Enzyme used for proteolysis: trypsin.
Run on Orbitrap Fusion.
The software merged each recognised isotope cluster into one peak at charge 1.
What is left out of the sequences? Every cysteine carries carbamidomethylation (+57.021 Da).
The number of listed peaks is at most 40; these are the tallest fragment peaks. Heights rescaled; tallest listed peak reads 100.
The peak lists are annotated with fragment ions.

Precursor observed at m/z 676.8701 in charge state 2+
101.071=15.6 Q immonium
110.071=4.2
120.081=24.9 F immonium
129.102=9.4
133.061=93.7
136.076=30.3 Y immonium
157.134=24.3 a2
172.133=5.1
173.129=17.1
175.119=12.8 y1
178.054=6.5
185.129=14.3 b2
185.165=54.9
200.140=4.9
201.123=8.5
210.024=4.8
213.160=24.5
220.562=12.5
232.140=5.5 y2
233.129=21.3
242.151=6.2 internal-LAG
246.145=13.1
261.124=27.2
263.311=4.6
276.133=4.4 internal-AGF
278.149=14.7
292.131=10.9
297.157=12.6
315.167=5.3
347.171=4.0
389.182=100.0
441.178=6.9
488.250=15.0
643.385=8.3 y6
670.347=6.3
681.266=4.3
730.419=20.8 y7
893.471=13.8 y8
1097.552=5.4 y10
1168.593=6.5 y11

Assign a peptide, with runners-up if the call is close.
ALAGFYSGLLQGR
Est. probability: 99%

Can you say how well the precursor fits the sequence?
theoretical_mz=676.8697; error=+0.6 ppm.

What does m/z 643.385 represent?
You are looking at y6 at m/z 643.385, which corresponds to the last 6 residues (GLLQGR), charge 1+.